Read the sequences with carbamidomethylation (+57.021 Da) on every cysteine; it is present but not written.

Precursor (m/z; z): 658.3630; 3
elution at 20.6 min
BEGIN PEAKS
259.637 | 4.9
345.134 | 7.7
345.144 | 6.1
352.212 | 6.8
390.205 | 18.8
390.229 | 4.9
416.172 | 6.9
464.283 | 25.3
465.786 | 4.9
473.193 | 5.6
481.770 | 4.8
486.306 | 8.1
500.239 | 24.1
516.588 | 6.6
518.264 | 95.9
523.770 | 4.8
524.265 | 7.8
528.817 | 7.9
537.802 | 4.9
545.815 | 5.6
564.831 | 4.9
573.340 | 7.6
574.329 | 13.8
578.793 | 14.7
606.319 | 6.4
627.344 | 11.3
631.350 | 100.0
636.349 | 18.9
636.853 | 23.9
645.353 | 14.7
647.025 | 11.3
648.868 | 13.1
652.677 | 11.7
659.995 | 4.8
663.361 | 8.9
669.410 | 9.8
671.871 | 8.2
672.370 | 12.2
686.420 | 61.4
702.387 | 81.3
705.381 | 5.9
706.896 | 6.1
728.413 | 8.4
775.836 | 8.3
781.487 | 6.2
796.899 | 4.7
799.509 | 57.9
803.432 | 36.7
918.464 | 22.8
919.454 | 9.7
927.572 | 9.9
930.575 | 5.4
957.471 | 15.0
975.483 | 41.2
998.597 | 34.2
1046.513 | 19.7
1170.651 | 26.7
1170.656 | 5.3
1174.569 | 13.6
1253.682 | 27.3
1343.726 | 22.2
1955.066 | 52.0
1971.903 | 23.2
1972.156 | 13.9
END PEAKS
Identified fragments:
* 390.21 = y3 +NTR
* 518.26 = y4 +Q
* 259.64 = y4^2+
* 631.35 = y5 +I
* 702.39 = y6 +A
* 803.43 = y7 +T
* 918.46 = y8 +D
* 975.48 = y9 +G
* 1046.51 = y10 +A
* 523.77 = y10^2+
* 1174.57 = y11 +Q
* 486.31 = b4
* 573.34 = b5 +S
* 686.42 = b6 +I
* 799.51 = b7 +L
* 927.57 = b8 +Q
* 464.28 = b8^2+
* 998.60 = b9 +A
* 1170.65 = b11 +GD
* 636.35 = b12^2+ +T
* 671.87 = b13^2+ +A
* 728.41 = b14^2+ +I
* 957.47 = y9-18
* 578.79 = y11-18^2+
* 781.49 = b7-18
* 1253.68 = b12-18
* 627.34 = b12-18^2+
* 663.36 = b13-17^2+
* 652.68 = precursor-17^3+
* 636.85 = b12^2+ isotope
* 672.37 = b13^2+ isotope
Top hit: KPFLSILQAGDTAIQNTR (confidence 0.99)
Share of listed intensity explained: 71%
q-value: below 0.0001
Protein's organism: Akkermansia muciniphila
Neutral mass: 1972.067 Da
Order taken from the database: K1-L4, N16-R18

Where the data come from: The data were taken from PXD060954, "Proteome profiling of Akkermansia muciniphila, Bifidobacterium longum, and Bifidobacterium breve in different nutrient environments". The sample is from Akkermansia muciniphila ATCC BAA-835. The sample: strain: ATCC BAA-835; treatment: monoculture; medium: BHI base medium; material: cell pellet; time: 24 h. Digestion was done with trypsin. Spectra were acquired on timsTOF Pro.